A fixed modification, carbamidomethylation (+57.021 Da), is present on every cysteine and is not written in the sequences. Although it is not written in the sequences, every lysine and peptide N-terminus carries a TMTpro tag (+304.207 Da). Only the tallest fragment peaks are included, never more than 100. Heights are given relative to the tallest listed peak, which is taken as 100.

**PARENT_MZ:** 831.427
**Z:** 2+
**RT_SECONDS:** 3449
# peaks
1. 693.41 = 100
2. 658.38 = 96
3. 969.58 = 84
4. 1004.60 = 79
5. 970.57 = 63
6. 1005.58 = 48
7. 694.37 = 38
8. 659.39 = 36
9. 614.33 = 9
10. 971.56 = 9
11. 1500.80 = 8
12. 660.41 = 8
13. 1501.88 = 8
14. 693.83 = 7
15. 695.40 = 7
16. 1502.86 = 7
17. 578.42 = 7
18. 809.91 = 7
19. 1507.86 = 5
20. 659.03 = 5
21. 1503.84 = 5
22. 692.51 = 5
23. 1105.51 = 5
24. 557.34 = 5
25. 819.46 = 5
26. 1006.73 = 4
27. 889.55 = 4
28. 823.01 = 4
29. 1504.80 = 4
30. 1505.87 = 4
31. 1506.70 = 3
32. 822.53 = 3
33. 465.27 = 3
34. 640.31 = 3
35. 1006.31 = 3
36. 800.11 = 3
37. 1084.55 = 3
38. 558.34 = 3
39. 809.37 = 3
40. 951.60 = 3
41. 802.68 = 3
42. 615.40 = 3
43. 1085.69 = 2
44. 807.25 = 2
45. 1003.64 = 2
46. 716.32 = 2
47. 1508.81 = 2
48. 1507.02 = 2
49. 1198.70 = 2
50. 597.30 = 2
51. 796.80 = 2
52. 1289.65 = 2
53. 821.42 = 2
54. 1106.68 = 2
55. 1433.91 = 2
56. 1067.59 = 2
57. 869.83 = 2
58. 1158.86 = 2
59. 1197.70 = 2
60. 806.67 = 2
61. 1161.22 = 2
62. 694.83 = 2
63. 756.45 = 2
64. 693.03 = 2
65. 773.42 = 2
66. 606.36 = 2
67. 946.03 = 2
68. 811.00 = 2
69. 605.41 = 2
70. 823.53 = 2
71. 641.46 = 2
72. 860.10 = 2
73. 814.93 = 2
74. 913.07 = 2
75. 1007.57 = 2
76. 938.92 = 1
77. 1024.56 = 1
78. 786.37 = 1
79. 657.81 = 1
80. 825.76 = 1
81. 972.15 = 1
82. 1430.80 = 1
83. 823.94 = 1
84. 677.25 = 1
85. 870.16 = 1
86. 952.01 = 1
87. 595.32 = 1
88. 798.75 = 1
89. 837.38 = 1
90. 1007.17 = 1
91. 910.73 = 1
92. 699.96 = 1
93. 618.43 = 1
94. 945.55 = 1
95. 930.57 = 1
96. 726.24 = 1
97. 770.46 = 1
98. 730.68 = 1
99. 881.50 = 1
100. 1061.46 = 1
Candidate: CLDPVDTPSPTR (confidence 0.99)
Stretches of unproven order: P4-V5, P8-R12
Matched peaks: 465.27: b1, 557.34: y5, 578.42: b2, 640.31: y6-H2O, 641.46: y6-H2O isotope, 658.38: y6, 693.41: b3, 822.53: prec-H2O²⁺, 889.55: b5, 951.60: y9-H2O, 969.58: y9, 970.57: y9 isotope, 1004.60: b6, 1005.58: b6 isotope, 1084.55: y10, 1085.69: y10 isotope, 1105.51: b7, 1106.68: b7 isotope

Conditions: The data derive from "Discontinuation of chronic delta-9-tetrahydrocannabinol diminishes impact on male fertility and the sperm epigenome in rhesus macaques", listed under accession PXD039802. The biological source of the sample is Macaca mulatta. Recorded for this sample: run type: fraction series; material: seminal fluid; mixed conditions: pre-THC, moderate THC, heavy THC and post-discontinuation samples plus pooled reference. The peptides come from proteins digested with trypsin. Source instrument: Orbitrap Fusion. Fragments were measured at unit resolution, so match them within 0.5 m/z.